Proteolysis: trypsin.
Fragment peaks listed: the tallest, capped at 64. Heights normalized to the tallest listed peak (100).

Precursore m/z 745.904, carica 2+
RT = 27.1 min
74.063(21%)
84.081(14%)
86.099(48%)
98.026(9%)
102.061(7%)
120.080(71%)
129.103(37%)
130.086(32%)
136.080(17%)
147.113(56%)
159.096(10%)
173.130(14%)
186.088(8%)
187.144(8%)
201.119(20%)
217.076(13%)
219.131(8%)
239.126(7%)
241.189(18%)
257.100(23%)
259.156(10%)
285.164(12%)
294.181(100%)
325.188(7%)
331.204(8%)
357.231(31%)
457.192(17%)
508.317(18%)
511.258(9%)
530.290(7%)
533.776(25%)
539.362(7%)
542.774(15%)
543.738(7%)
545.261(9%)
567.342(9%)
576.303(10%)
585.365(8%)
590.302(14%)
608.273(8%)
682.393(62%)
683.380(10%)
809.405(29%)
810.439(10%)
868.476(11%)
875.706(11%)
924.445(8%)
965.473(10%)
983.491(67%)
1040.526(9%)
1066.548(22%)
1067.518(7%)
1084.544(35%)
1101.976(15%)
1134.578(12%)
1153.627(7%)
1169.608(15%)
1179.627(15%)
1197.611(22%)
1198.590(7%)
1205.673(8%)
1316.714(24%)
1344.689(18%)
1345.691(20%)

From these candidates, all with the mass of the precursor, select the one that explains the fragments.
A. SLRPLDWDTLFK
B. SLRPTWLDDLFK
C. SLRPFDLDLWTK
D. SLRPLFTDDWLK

SLRPLDWDTLFK, option A.

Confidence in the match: high, 99%
Interpreted peaks: 84.081 = immonium K-NH3 | 86.099 = immonium L/I | 120.080 = immonium F | 129.103 = y1-H2O | 130.086 = y1-NH3 | 147.113 = y1 | 173.130 = a2 | 201.119 = b2 | 294.181 = y2 | 357.231 = b3 | 508.317 = y4 | 533.776 = b9-H2O++ | 539.362 = a5 | 542.774 = b9++ | 567.342 = b5 | 590.302 = b10-H2O++ | 682.393 = b6 | 809.405 = y6 | 868.476 = b7 | 924.445 = y7 | 965.473 = b8-H2O | 983.491 = b8 | 1066.548 = b9-H2O | 1067.518 = b9-NH3 | 1084.544 = b9 | 1134.578 = y9 | 1179.627 = b10-H2O | 1197.611 = b10 | 1316.714 = a11 | 1344.689 = b11 | 1345.691 = b11 iso1